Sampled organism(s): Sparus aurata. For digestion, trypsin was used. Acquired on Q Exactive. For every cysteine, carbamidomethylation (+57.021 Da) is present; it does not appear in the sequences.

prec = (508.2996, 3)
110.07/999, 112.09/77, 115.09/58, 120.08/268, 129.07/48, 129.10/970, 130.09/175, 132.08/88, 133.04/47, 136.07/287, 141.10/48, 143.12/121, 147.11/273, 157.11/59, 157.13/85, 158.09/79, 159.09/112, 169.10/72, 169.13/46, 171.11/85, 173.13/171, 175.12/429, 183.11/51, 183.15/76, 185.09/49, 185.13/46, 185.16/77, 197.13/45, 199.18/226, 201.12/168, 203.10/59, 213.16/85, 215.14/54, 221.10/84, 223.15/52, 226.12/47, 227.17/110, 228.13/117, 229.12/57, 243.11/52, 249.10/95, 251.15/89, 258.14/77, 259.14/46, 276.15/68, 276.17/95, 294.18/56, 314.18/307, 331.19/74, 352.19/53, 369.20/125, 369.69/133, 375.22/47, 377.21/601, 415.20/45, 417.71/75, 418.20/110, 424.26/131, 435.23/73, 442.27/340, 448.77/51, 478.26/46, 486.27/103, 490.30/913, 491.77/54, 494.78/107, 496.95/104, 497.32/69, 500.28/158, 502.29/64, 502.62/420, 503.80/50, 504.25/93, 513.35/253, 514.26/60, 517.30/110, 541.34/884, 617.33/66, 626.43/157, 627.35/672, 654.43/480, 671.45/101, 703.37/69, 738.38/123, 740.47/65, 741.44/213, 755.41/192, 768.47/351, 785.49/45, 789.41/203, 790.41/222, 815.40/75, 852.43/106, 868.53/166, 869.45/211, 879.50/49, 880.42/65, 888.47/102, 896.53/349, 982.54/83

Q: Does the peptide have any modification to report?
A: No, there is none to report.

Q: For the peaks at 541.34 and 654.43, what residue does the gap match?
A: Here the gap is 113.09, a match for leucine or isoleucine (L/I) with its residue mass of 113.08.

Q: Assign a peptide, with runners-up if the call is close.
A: RALTVLNQHLTTR
Chance of being right: 0.99

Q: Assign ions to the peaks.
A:
m/z 110.07: imm(H)
m/z 112.09: imm(R-NH3)
m/z 157.11: y1-H2O
m/z 157.13: int AL-CO
m/z 158.09: y1-NH3
m/z 173.13: int TV-CO
m/z 175.12: y1
m/z 183.11: int TV-H2O
m/z 185.09: int TT-H2O
m/z 185.13: int AL
m/z 185.16: int VL-CO
m/z 197.13: int LT-H2O
m/z 201.12: int TV
m/z 203.10: int TT
m/z 213.16: int VL
m/z 215.14: int LT
m/z 223.15: int HL-CO
m/z 228.13: int LN
m/z 243.11: int NQ
m/z 251.15: int HL
m/z 259.14: y2-NH3
m/z 276.17: y2
m/z 314.18: y5 2+
m/z 369.20: y6-H2O 2+
m/z 369.69: y6-NH3 2+
m/z 377.21: y3
m/z 424.26: b4-H2O
m/z 435.23: y7 2+
m/z 442.27: b4
m/z 448.77: b8 2+
m/z 490.30: y4
m/z 491.77: y8 2+
m/z 502.29: precursor-H2O 3+
m/z 502.62: precursor-NH3 3+
m/z 513.35: a5
m/z 517.30: b9 2+
m/z 541.34: b5
m/z 626.43: a6
m/z 627.35: y5
m/z 654.43: b6
m/z 738.38: y6-NH3
m/z 740.47: a7
m/z 755.41: y6
m/z 768.47: b7
m/z 852.43: y7-NH3
m/z 868.53: a8
m/z 869.45: y7
m/z 879.50: b8-NH3
m/z 896.53: b8
m/z 982.54: y8

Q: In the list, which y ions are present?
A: y1, y2, y3, y4, y5, y6, y7 and y8.

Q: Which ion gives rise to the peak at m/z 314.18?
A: It is y5 2+ at m/z 314.18: the last 5 residues (HLTTR), charge 2+.

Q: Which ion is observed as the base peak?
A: m/z 110.07 represents imm(H), namely the immonium ion of histidine.

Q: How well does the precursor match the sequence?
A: The expected m/z is 508.2986, making the error +2.0 ppm.